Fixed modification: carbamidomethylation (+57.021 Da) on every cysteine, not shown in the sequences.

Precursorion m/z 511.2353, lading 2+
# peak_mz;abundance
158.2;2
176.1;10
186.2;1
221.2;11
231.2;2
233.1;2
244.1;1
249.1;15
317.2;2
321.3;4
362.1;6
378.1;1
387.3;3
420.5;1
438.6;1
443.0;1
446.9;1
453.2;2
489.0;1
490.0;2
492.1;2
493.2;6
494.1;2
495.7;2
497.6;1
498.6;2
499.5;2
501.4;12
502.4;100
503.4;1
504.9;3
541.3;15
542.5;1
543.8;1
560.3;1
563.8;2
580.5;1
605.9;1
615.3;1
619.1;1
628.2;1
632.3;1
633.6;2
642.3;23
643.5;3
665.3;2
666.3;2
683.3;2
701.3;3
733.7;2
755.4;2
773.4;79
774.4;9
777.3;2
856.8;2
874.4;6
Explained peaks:
502.4	p-H2O++
773.4	y7
642.3	y6
249.1	b2
541.3	y5
221.2	a2
774.4	y7 13C
874.4	y8
362.1	b3-H2O
321.3	y3
643.5	y6 13C
387.3	y7++
701.3	b6
755.4	y7-H2O
Top candidate: FTMTGYSSK
Match confidence: 0.99
Mods: none
Formula: C45H68N10O15S
Calculated monoisotopic mass: 1020.4586 Da
Explained intensity: 75%
Measured neutral mass: 1020.456 Da

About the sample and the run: In terms of species, the sample is from Arabidopsis thaliana. Sample conditions: material: recombinant phototropin2 protein. Protease used: trypsin. Instrument: LTQ Orbitrap, CID. Fragment tolerance: 0.5 m/z.